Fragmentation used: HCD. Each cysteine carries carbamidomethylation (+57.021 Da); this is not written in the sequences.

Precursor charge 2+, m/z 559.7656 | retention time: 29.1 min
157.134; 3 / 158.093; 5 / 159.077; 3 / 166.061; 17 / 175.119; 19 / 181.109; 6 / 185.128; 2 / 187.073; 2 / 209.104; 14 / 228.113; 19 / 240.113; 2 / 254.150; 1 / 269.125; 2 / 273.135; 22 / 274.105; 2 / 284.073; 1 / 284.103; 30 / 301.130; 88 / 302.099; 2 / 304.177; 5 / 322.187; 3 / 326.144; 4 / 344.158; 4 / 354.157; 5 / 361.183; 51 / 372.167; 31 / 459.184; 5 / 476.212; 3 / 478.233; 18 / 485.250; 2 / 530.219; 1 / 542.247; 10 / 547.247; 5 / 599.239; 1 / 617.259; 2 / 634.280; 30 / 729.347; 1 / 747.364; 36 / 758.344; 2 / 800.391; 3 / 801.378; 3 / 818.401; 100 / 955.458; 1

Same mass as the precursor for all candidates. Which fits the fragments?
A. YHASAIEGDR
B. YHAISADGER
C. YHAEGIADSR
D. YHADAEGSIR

B, sequence YHAISADGER.

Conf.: secure
Explained peaks: 175.119 [y1+] | 361.183 [y3+] | 476.212 [y4+] | 547.247 [y5+] | 634.280 [y6+] | 747.364 [y7+] | 818.401 [y8+] | 955.458 [y9+] | 478.233 [y9++] | 301.130 [b2+] | 372.167 [b3+] | 485.250 [b4+] | 758.344 [b7+] | 158.093 [y1-NH3+] | 344.158 [y3-NH3+] | 459.184 [y4-NH3+] | 530.219 [y5-NH3+] | 617.259 [y6-NH3+] | 729.347 [y7-H2O+] | 800.391 [y8-H2O+] | 801.378 [y8-NH3+] | 354.157 [b3-H2O+] | 273.135 [a2+] | 157.134 [AI-CO internal] | 159.077 [SA internal] | 181.109 [HA-CO internal] | 185.128 [AI internal] | 187.073 [AD internal] | 209.104 [HA internal] | 274.105 [SAD internal] | 302.099 [DGE internal] | 322.187 [HAI internal]